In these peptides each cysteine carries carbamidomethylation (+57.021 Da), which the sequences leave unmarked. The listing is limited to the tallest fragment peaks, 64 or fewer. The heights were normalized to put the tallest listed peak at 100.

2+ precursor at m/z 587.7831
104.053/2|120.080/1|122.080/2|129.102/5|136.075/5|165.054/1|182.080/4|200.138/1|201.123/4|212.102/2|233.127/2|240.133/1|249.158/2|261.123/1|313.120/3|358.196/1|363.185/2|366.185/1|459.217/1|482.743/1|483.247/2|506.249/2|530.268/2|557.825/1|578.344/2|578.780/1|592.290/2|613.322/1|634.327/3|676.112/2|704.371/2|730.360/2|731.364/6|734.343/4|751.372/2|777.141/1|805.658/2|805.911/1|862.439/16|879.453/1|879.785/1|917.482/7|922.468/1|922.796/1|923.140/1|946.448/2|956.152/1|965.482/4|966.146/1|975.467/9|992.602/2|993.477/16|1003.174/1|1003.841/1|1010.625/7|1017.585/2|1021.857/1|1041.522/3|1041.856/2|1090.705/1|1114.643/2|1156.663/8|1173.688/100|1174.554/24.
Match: DLYRGEKMY
How sure: secure
Modified residues: none | Calculated mass: 1173.5488 Da | Protein: Corepressor interacting with RBPJ 1 (CIR1, Q86X95) | Position in protein: 427-435 | Observed mass: 1173.552 Da
What each peak is:
104.053/2 <imm(M)>|120.080/1 <?>|122.080/2 <?>|129.102/5 <?>|136.075/5 <imm(Y)>|165.054/1 <?>|182.080/4 <y1+>|200.138/1 <?>|201.123/4 <a2+>|212.102/2 <?>|233.127/2 <?>|240.133/1 <?>|249.158/2 <?>|261.123/1 <?>|313.120/3 <y2+>|358.196/1 <?>|363.185/2 <?>|366.185/1 <?>|459.217/1 <?>|482.743/1 <?>|483.247/2 <?>|506.249/2 <?>|530.268/2 <y8++>|557.825/1 <?>|578.344/2 <?>|578.780/1 <?>|592.290/2 <?>|613.322/1 <?>|634.327/3 <?>|676.112/2 <?>|704.371/2 <?>|730.360/2 <?>|731.364/6 <?>|734.343/4 <b6+>|751.372/2 <?>|777.141/1 <?>|805.658/2 <?>|805.911/1 <?>|862.439/16 <b7+>|879.453/1 <?>|879.785/1 <?>|917.482/7 <?>|922.468/1 <?>|922.796/1 <?>|923.140/1 <?>|946.448/2 <y7+>|956.152/1 <?>|965.482/4 <a8+>|966.146/1 <?>|975.467/9 <b8-H2O+>|992.602/2 <?>|993.477/16 <b8+>|1003.174/1 <?>|1003.841/1 <?>|1010.625/7 <?>|1017.585/2 <?>|1021.857/1 <?>|1041.522/3 <y8-H2O+>|1041.856/2 <?>|1090.705/1 <?>|1114.643/2 <?>|1156.663/8 <?>|1173.688/100 <?>|1174.554/24 <prec+>.

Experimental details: PMA-differentiated THP-1 cells infected with BCG-GFP; lysis, immunoprecipitation with W6/32 (HLA class I), acid elution, RP-HPLC cleanup into two pooled fractions (odd/even); nanoLC-MS/MS on Orbitrap Fusion Lumos, HCD, searched with no enzyme specificity. No protease digestion was performed before the peptides were measured. Acquired on Orbitrap Fusion Lumos.